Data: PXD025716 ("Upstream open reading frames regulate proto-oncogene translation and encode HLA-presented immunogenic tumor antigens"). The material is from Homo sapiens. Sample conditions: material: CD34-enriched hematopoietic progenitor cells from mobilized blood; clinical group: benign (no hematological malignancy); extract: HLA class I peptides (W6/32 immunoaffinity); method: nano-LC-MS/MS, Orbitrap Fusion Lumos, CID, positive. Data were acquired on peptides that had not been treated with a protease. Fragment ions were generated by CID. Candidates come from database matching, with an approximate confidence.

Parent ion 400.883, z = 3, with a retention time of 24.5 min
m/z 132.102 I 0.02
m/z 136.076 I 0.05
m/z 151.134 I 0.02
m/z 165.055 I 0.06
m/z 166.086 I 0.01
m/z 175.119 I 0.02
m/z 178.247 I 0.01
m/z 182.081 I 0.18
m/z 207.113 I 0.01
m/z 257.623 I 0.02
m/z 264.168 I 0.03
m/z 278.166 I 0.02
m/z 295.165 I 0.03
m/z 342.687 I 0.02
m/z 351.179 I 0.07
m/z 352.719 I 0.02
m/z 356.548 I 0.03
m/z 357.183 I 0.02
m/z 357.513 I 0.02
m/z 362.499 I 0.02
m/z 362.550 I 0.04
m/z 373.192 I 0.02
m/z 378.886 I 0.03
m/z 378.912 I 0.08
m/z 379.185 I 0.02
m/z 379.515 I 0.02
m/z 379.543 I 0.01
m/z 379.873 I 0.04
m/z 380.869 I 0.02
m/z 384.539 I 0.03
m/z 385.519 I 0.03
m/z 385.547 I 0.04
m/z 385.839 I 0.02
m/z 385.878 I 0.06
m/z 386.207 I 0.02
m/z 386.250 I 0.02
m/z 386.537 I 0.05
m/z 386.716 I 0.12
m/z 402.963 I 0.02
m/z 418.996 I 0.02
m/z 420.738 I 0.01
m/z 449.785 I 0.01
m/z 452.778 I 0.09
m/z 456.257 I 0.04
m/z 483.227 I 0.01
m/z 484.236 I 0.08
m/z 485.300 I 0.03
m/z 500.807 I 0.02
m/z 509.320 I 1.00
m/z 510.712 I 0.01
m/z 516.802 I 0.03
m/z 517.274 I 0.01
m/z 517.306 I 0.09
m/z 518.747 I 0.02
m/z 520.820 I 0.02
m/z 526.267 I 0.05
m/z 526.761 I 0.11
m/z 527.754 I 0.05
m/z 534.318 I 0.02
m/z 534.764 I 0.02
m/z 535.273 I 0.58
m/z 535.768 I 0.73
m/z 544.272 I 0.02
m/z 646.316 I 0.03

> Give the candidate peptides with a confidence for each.
ARVEVERDNL 0.99

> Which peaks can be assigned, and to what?
y1+ = 132.10; b5++ = 278.17; b6++ = 342.69; y6++ = 373.19; b7++ = 420.74; b4+ = 456.26; y4+ = 517.27; b9-H2O++ = 526.27; b9-NH3++ = 526.76; b9++ = 535.27; y5+ = 646.32